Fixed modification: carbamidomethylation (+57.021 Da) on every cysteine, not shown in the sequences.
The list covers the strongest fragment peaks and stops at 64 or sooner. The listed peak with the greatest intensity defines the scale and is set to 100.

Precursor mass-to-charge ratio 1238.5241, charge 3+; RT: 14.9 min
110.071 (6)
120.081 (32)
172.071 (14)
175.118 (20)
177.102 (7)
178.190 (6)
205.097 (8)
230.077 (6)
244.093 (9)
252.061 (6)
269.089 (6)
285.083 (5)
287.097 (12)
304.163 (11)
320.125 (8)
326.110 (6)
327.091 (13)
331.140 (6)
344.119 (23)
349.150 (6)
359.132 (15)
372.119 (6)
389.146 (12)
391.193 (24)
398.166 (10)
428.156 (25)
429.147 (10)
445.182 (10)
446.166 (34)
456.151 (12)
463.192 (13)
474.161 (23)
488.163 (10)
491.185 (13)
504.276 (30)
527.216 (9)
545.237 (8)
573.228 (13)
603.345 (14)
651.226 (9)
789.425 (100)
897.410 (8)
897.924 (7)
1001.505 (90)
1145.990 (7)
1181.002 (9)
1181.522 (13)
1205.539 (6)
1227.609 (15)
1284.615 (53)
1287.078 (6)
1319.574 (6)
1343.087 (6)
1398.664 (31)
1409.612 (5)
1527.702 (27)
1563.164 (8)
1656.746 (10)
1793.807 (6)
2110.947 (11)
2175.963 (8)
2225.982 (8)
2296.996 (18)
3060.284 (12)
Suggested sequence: NGDGFVDQDEYIADM[Oxidation]FSHEENGPEPDWVLSER
Est. probability: 99%
Modifications: oxidation on M15
Theoretical neutral mass: 3712.5536 Da
Precursor mass error: -0.8 ppm
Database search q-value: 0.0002
Measured neutral mass: 3712.550 Da
Peak assignments:
y(1) 175.118
y(2) 304.163
y(3) 391.193
y(4) 504.276
y(5) 603.345
y(6) 789.425
y(8) 1001.505
y(10) 1227.609
y(11) 1284.615
y(12) 1398.664
y(13) 1527.702
y(14) 1656.746
y(15) 1793.807
y(15)^2 897.410
y(20)^2 1181.002
b(2) 172.071
b(3) 287.097
b(4) 344.119
b(5) 491.185
y(18)-64 2110.947
y(19)-64 2225.982
y(20)-64 2296.996
b(3)-18 269.089
b(4)-18 326.110
b(4)-17 327.091
b(5)-17 474.161
b(6)-17 573.228
a(5) 463.192
int. GF-28 177.102
int. GF 205.097
int. GDG 230.077
int. DQ 244.093
int. DGF 320.125
int. ENGP 398.166
int. DQDE 488.163
immonium H 110.071
immonium F 120.081

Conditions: Proteolysis was carried out with trypsin. Run on Orbitrap Fusion Lumos.